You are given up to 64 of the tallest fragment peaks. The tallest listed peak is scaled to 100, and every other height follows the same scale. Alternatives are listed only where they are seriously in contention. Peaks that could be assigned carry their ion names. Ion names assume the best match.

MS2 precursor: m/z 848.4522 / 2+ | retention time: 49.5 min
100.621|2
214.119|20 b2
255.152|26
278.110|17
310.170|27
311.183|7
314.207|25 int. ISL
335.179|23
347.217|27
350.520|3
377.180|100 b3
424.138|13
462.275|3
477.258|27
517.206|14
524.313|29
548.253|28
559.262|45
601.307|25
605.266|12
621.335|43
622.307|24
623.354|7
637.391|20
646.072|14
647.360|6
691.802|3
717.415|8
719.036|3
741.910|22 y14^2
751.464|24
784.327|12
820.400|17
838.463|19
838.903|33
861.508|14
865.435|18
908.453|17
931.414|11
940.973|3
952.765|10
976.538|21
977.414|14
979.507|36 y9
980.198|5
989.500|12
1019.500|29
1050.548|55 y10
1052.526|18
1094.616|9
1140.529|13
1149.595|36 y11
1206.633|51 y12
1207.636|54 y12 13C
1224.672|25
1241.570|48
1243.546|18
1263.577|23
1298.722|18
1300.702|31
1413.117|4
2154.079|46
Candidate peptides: {"VNYLGVAFADEGISLK": "90%"}
Elemental formula: C78H122N18O24
Calculated mass: 1694.8879 Da
Mass error: +1.1 ppm
Matched intensity: 29%
From protein: Alanine racemase (SAMN05444388_101628, A0A1M5GZ36)
Organism: Flavobacterium johnsoniae
Observed mass: 1694.890 Da
Order taken from the database: V1-N2, F8-K16

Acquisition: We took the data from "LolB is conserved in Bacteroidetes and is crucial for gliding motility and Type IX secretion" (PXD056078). The analysed material came from Flavobacterium johnsoniae. Digested with trypsin. Run on timsTOF Pro.